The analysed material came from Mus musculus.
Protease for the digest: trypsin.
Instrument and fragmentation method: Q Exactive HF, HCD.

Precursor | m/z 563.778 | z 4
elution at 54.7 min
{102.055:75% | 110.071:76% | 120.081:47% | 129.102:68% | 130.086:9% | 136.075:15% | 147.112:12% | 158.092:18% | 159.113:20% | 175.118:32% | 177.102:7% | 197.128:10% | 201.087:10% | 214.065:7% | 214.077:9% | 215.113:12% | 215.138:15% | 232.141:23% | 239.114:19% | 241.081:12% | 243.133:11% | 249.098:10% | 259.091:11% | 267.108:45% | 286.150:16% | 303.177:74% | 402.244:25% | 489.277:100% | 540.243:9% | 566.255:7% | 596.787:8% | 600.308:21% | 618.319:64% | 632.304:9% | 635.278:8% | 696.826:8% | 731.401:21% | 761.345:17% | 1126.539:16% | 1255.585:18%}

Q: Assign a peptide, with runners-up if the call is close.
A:
* HEAEVQRDNLAEELESVAGR - 99%

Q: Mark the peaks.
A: 102.055 imm E; 110.071 imm H; 158.092 y1-NH3; 175.118 y1; 201.087 internal EA; 215.113 y2-NH3; 215.138 internal EL-CO; 232.141 y2; 239.114 a2; 241.081 internal EE-H2O; 243.133 internal EL; 249.098 b2-H2O; 259.091 internal EE; 267.108 b2; 286.150 y3-NH3; 303.177 y3; 402.244 y4; 489.277 y5; 540.243 b9 2+; 566.255 b5; 596.787 b10 2+; 600.308 y6-H2O; 618.319 y6; 632.304 b11 2+; 696.826 b12 2+; 731.401 y7; 761.345 b13 2+; 1126.539 precursor 2+

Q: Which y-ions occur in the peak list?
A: y1, y2, y3, y4, y5, y6 and y7.

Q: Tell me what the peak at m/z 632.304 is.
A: You are looking at b11 2+ at m/z 632.304, which corresponds to the first 11 residues (HEAEVQRDNLA), charge 2+.

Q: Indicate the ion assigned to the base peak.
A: The ion observed at m/z 489.277 is y5. It represents the last 5 residues (SVAGR), charge 1+.

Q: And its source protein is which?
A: Nestin (Nes, Q6P5H2), residues 75 to 94.